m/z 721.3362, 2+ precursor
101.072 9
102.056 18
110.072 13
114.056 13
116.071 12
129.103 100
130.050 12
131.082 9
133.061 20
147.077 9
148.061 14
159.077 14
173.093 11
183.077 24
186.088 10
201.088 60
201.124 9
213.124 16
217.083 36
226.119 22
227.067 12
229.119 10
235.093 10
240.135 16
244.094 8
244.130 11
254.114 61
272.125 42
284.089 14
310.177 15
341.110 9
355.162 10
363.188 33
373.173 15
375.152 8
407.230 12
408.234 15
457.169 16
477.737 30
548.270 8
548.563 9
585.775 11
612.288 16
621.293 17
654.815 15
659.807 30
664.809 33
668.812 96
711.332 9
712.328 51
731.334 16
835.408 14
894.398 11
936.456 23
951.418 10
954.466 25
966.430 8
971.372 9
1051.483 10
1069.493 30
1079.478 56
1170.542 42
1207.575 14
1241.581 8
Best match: [Acetyl]-ASATDSRYGQKES, secure, 99%
Modified residues: acetylation on the N-terminus
Molecular formula: C58H92N18O25
Calculated monoisotopic mass: 1440.6481 Da
Precursor mass error: +6.8 ppm
Species: Mus musculus
Precursor neutral mass: 1440.658 Da
Fragment assignments:
- 668.812: b12^2
- 254.114: b3-H2O
- 201.088: b2
- 1079.478: b10
- 712.328: precursor-H2O^2
- 1170.542: y10
- 272.125: b3
- 217.083: y2-H2O
- 664.809: y12^2
- 363.188: y3
- 477.737: y8^2
- 659.807: b12-H2O^2
- 1069.493: y9
- 954.466: y8
- 183.077: b2-H2O
- 936.456: y8-H2O
- 102.056: Imm-E
- 621.293: y11^2
- 612.288: y11-H2O^2
- 731.334: b7
- 373.173: b4
- 1207.575: b11
- 159.077: internal SA
- 114.056: b1
- 173.093: a2
- 244.130: a3
- 585.775: y10^2
- 894.398: b8
- 951.418: b9
- 1051.483: y9-H2O
- 355.162: b4-H2O
- 235.093: y2
- 186.088: internal GQ
- 131.082: internal SA-CO
- 101.072: Imm-Q
- 711.332: y6
- 1241.581: y11
- 375.152: internal SATD
- 548.270: y5

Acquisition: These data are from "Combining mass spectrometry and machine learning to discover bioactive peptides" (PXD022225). The sample derives from Mus musculus. Experimental condition: material: brain; strain: C57BL/KS; genotype: Lepr db/+; health: lean control; time: age 15 weeks. Digestion: none; peptides measured without protease treatment. Note that fragmentation was by HCD.